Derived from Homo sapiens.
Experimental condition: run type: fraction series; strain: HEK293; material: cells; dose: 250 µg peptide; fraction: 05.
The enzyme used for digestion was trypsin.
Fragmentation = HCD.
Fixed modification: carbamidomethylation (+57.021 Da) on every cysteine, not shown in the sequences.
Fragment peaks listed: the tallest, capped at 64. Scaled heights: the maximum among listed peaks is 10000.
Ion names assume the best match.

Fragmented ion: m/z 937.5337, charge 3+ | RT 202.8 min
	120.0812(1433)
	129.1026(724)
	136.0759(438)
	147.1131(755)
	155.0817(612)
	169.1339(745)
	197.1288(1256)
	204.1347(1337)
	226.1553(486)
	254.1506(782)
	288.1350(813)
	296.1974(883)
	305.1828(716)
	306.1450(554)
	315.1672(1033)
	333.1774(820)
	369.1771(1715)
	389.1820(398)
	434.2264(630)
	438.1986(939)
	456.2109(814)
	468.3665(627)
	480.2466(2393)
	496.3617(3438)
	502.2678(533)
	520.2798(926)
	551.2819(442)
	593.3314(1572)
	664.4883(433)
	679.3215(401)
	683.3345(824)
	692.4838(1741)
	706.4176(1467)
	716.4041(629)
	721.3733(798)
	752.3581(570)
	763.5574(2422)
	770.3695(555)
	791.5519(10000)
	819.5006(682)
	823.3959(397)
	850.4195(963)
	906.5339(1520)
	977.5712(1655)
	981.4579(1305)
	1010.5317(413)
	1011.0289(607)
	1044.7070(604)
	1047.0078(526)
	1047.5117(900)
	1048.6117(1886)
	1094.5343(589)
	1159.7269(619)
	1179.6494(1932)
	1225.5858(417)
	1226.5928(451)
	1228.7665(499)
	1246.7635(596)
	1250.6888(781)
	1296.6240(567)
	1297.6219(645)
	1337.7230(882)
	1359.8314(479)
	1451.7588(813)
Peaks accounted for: 120.0812 -> immonium F | 129.1026 -> y1-H2O+ | 147.1131 -> y1+ | 155.0817 -> int PG | 169.1339 -> int PV-CO | 197.1288 -> int PV | 204.1347 -> y2+ | 254.1506 -> int VPG | 296.1974 -> int PVV | 315.1672 -> y3-H2O+ | 333.1774 -> y3+ | 369.1771 -> int PGVD | 456.2109 -> int PGVDS | 468.3665 -> a4+ | 480.2466 -> y4+ | 496.3617 -> b4+ | 593.3314 -> y5+ | 664.4883 -> a6+ | 692.4838 -> b6+ | 706.4176 -> y6+ | 763.5574 -> a7+ | 791.5519 -> b7+ | 819.5006 -> y7+ | 906.5339 -> y8+ | 977.5712 -> y9+ | 1010.5317 -> y20++ | 1011.0289 -> y20++ isotope | 1044.7070 -> b10+ | 1048.6117 -> y10+ | 1159.7269 -> b11+ | 1179.6494 -> y11+ | 1246.7635 -> b12+ | 1250.6888 -> y12+ | 1337.7230 -> y13+ | 1359.8314 -> b13+ | 1451.7588 -> y14+
Assignment: RLLIPVVPGVDSLNSAMAASILLFEGK, very strong, 99%
Monoisotopic mass: 2809.5776 Da | Precursor mass error: +0.6 ppm | Matched intensity: 74% | Bond coverage: 20 of 26 | Species: Homo sapiens | Observed mass: 2809.579 Da